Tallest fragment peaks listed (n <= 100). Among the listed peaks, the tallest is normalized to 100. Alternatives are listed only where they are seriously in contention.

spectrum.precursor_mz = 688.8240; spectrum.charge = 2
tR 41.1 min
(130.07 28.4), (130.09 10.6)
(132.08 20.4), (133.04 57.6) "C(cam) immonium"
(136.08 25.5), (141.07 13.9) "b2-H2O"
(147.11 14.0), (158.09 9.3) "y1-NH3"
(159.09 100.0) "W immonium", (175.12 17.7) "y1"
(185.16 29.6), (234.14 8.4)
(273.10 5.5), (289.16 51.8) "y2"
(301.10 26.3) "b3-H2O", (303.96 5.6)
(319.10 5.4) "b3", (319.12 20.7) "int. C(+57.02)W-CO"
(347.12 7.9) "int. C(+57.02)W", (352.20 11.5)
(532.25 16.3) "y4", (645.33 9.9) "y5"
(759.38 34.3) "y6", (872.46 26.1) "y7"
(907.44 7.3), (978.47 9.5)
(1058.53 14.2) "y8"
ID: GTC(+57.02)WLNIQDNR
Estimated confidence: 0.99
Alternatives: none
PTMs: carbamidomethylation on C3
Elemental formula: C57H89N19O19S
Calculated mass: 1375.6303 Da
Precursor mass error: +2.3 ppm
Bond coverage: 7 of 10
Protein: Fibrillin-2 (FBN2, F6ZXJ2)
Residues: 896-906
Protein's organism: Equus caballus
Neutral mass: 1375.633 Da
Stretches of unproven order: G1-C3, Q8-D9

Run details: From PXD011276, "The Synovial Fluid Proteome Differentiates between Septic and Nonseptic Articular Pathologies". Taxon: Equus caballus. Sample details: material: synovial fluid; health: osteoarthritis; extract: ProteoMiner low-abundance protein enrichment, on-bead tryptic digest. Proteolysis: trypsin. The data come from Q Exactive.